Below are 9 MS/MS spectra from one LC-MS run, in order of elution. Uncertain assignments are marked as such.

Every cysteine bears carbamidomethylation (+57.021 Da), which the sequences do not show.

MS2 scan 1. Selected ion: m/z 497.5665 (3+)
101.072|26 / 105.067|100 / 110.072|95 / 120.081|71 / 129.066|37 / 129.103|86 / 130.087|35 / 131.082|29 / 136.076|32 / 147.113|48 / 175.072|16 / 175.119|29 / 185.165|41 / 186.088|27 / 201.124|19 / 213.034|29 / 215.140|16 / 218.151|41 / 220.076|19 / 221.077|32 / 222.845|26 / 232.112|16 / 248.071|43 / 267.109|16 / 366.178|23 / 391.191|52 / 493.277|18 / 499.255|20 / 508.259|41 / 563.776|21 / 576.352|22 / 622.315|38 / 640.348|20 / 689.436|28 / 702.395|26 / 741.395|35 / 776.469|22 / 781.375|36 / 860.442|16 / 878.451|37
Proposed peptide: SCVEHHTFFQAK
P(correct): 99%
Modified residues: only the fixed ones | Elemental formula: C66H95N19O19S | Theoretical neutral mass: 1489.6772 Da
Peak assignments: 101.072 [immonium Q], 110.072 [immonium H], 120.081 [immonium F], 129.103 [y1-H2O], 130.087 [y1-NH3], 147.113 [y1], 201.124 [y2-NH3], 218.151 [y2], 220.076 [a2], 248.071 [b2], 267.109 [int. EH], 366.178 [int. VEH], 493.277 [y4], 499.255 [y8-H2O++], 508.259 [y8++], 563.776 [y9-H2O++], 622.315 [y10++], 640.348 [y5], 741.395 [y6], 860.442 [y7-H2O], 878.451 [y7]

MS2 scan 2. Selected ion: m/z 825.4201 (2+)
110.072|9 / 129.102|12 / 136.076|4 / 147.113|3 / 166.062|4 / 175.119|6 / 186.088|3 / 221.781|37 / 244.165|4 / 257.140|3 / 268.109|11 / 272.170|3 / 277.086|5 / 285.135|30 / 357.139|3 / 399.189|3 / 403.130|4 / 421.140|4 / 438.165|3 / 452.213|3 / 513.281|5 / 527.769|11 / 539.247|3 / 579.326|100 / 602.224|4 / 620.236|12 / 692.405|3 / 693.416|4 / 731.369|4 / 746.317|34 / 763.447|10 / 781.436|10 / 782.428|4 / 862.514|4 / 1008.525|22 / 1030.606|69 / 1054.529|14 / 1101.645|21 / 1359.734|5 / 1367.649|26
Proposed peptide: GSM[+15.9949]EQAPAVALPPTHK
P(correct): 99%
Modified residues: oxidation on M3 | Elemental formula: C71H116N20O23S | Theoretical neutral mass: 1648.8243 Da
Peak assignments: 110.072 [immonium H], 129.102 [y1-H2O], 147.113 [y1], 277.086 [int. M[+15.9949]E], 357.139 [b4-CH4SO], 403.130 [b4-H2O], 421.140 [b4], 579.326 [y5], 602.224 [b6-H2O], 620.236 [b6], 692.405 [y6], 763.447 [y7], 862.514 [y8], 1030.606 [y10], 1101.645 [y11]

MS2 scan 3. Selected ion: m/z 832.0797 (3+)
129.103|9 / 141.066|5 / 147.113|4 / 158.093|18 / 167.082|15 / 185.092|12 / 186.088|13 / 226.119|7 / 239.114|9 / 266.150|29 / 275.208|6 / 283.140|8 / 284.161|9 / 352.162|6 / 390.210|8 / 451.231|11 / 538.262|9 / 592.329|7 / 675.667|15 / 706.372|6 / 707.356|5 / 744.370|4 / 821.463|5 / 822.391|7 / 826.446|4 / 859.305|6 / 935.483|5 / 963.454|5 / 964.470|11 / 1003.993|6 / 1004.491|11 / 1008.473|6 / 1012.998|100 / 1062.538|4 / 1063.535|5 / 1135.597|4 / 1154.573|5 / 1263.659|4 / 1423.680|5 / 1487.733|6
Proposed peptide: NAPSVPPQNTPQEAQQVDMWKK at M+1
P(correct): 90%
Modified residues: none | Elemental formula: C108H169N31O35S | Theoretical neutral mass: 2492.2118 Da
Peak assignments: 129.103 [y1-H2O], 147.113 [y1], 158.093 [a2], 167.082 [int. PS-H2O], 185.092 [int. PS], 186.088 [b2], 226.119 [int. PQ], 266.150 [int. PSV-H2O], 275.208 [y2], 283.140 [b3], 284.161 [int. PSV], 352.162 [b4-H2O], 451.231 [b5-H2O], 538.262 [int. PPQNT], 592.329 [y4], 707.356 [y5], 744.370 [y12++], 964.470 [y16++], 1003.993 [y17-H2O++], 1004.491 [y17-NH3++], 1012.998 [y17++], 1062.538 [y8], 1063.535 [y8 M+1], 1154.573 [y20++], 1487.733 [y12]

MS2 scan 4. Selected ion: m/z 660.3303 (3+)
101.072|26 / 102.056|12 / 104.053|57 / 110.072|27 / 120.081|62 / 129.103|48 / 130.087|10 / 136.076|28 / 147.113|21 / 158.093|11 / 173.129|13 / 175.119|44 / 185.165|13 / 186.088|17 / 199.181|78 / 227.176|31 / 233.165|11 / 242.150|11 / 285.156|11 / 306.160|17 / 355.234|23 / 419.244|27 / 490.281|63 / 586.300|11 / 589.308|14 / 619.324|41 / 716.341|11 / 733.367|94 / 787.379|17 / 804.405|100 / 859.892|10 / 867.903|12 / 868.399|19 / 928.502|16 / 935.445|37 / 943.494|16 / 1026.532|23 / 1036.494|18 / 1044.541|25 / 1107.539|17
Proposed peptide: LLQMKEEATMANEALMR
P(correct): 99%
Modified residues: none | Elemental formula: C82H143N23O27S3 | Theoretical neutral mass: 1977.9686 Da
Peak assignments: 101.072 [immonium Q], 102.056 [immonium E], 104.053 [immonium M], 158.093 [y1-NH3], 175.119 [y1], 186.088 [int. AN], 199.181 [a2], 227.176 [b2], 242.150 [int. LQ], 306.160 [y2], 355.234 [b3], 419.244 [y3], 490.281 [y4], 619.324 [y5], 716.341 [y6-NH3], 733.367 [y6], 787.379 [y7-NH3], 804.405 [y7], 867.903 [y15-H2O++], 868.399 [y15-NH3++], 935.445 [y8], 943.494 [b8], 1026.532 [b9-H2O], 1036.494 [y9], 1044.541 [b9], 1107.539 [y10]

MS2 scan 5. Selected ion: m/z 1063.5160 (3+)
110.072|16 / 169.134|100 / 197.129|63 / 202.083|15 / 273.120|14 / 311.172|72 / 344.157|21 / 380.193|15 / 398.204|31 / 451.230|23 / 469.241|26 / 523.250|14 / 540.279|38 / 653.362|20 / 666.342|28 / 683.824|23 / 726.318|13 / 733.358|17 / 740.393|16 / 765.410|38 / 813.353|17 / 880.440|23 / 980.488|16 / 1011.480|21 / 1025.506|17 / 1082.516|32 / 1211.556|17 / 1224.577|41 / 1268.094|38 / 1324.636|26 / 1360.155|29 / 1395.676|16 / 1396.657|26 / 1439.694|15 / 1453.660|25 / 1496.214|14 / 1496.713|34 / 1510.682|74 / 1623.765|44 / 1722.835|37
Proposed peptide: PVNSAALSPNYDHVVLGGGQEAMDVTTTSTR at M+1
P(correct): 90%
Modified residues: none | Elemental formula: C134H215N39O49S | Theoretical neutral mass: 3186.5252 Da
Peak assignments: 110.072 [immonium H], 169.134 [a2], 197.129 [b2], 202.083 [int. NS], 273.120 [int. NSA], 311.172 [b3], 344.157 [int. NSAA], 380.193 [b4-H2O], 398.204 [b4], 451.230 [b5-H2O], 469.241 [b5], 523.250 [b6-NH3], 540.279 [b6], 653.362 [b7], 666.342 [y6], 683.824 [b13++], 726.318 [int. PNYDHV], 733.358 [b14++], 740.393 [b8], 765.410 [y7], 880.440 [y8], 980.488 [b20-NH3++], 1011.480 [y9], 1082.516 [y10], 1211.556 [y11], 1224.577 [y23++], 1268.094 [y24++], 1324.636 [y25++], 1360.155 [y26++], 1395.676 [y27++], 1453.660 [y14], 1496.214 [y29++], 1496.713 [y29++ M+1], 1510.682 [y15], 1623.765 [y16], 1722.835 [y17]

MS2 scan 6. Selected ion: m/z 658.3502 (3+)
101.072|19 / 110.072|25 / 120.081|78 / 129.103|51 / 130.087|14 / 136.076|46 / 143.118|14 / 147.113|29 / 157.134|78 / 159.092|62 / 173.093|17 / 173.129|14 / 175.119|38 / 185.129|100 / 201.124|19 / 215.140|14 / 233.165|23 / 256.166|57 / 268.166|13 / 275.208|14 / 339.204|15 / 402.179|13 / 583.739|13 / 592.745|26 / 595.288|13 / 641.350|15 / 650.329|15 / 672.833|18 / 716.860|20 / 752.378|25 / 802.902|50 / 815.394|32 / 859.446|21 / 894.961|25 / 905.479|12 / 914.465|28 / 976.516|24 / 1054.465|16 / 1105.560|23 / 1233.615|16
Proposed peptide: LAALTAAQQEAMEELQKK
P(correct): 99%
Modified residues: none | Elemental formula: C84H145N23O29S | Theoretical neutral mass: 1972.0299 Da
Peak assignments: 101.072 [immonium Q], 129.103 [y1-H2O], 130.087 [y1-NH3], 147.113 [y1], 157.134 [a2], 173.093 [int. TA], 185.129 [b2], 215.140 [int. LT], 256.166 [b3], 275.208 [y2], 672.833 [y11-NH3++], 716.860 [y12++], 752.378 [y13++], 802.902 [y14++], 859.446 [y15++], 894.961 [y16++], 905.479 [y7], 976.516 [y8], 1105.560 [y9], 1233.615 [y10]

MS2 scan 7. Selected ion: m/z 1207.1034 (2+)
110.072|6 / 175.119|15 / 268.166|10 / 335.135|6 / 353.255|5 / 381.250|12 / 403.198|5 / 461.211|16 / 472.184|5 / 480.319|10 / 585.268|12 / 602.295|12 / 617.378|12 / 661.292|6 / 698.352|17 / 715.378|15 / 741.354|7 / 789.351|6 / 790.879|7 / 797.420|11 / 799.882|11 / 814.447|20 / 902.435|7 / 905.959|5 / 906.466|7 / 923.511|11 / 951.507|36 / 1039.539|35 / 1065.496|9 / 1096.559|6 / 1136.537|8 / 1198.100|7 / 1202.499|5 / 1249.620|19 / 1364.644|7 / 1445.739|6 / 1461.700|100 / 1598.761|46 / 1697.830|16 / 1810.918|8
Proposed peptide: GYNPGLLVHPDLAYLQAEGGGDR at M+1
P(correct): 90%
Modified residues: none | Elemental formula: C107H162N30O34 | Theoretical neutral mass: 2411.1870 Da
Peak assignments: 110.072 [immonium H], 175.119 [y1], 268.166 [int. PGL], 335.135 [b3], 381.250 [int. PGLL], 461.211 [y5], 472.184 [b5-NH3], 480.319 [int. PGLLV], 585.268 [b6-NH3], 602.295 [b6], 617.378 [int. PGLLVH], 661.292 [y7], 698.352 [b7-NH3], 715.378 [b7], 789.351 [y8], 790.879 [y15-H2O++], 797.420 [b8-NH3], 799.882 [y15++], 814.447 [b8], 902.435 [y9], 905.959 [y17++], 906.466 [y17++ M+1], 923.511 [a9], 951.507 [b9], 1039.539 [y20++], 1065.496 [y10], 1096.559 [y21++], 1136.537 [y11], 1198.100 [prec-NH3++], 1249.620 [y12], 1364.644 [y13], 1461.700 [y14], 1598.761 [y15], 1697.830 [y16], 1810.918 [y17]

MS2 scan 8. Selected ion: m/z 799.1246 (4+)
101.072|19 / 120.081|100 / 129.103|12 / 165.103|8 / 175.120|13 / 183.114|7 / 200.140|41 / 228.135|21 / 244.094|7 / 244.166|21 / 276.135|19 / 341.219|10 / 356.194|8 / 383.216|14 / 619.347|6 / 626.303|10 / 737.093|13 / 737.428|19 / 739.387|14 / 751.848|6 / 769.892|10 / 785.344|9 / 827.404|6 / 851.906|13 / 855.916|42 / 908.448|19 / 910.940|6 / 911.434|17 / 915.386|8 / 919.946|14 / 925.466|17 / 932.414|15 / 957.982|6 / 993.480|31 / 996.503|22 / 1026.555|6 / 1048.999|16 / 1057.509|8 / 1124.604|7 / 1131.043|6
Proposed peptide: NLQDAENFFQFQGDADDLKAWLQDAHR at M+1
P(correct): 90%
Modified residues: none | Elemental formula: C141H202N40O46 | Theoretical neutral mass: 3191.4697 Da
Peak assignments: 101.072 [immonium Q], 120.081 [immonium F], 175.120 [y1], 200.140 [a2], 228.135 [b2], 244.094 [int. QD], 276.135 [int. FQ], 356.194 [b3], 383.216 [y3], 619.347 [y10++], 626.303 [y5], 739.387 [y6], 769.892 [y13++], 785.344 [b7], 827.404 [y14++], 855.916 [y15++], 908.448 [y7-NH3], 910.940 [y16-H2O++], 911.434 [y16-NH3++], 915.386 [b8-NH3], 919.946 [y16++], 925.466 [y7], 932.414 [b8], 993.480 [y17++], 996.503 [y8], 1048.999 [y18-NH3++], 1057.509 [y18++], 1124.604 [y9], 1131.043 [y19++]

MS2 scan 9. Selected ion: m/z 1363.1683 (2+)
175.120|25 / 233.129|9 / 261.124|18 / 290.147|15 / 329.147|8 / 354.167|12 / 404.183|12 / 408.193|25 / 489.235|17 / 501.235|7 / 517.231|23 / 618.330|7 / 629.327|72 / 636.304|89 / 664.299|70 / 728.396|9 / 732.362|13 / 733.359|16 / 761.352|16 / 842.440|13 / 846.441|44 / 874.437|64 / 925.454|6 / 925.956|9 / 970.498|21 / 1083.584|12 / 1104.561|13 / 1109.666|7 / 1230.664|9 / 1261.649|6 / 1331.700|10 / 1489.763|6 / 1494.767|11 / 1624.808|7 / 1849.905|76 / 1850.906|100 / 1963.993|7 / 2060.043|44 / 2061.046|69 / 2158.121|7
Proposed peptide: EKPYFPIPEEYTFIQNVPLEDR at M+1
P(correct): 45%
Other possibilities: EKPYFPIPEEYTFIQ[+0.9840]NVPLEDR [40%]
Peak assignments for the first candidate: 175.120 [y1], 290.147 [y2], 408.193 [int. PYF], 501.235 [b4-NH3], 618.330 [int. PYFPI], 629.327 [y5], 728.396 [y6], 842.440 [y7], 925.454 [y15++], 925.956 [y15++ M+1], 970.498 [y8], 1083.584 [y9], 1331.700 [y11], 1494.767 [y12], 1849.905 [y15], 1850.906 [y15 M+1], 2060.043 [y17], 2061.046 [y17 M+1]

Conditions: Organism of origin: Homo sapiens. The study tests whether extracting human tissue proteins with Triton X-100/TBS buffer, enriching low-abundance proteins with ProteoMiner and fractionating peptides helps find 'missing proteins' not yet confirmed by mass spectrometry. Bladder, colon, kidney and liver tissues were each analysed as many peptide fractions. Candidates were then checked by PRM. Protease used: trypsin. Ions fragmented via HCD.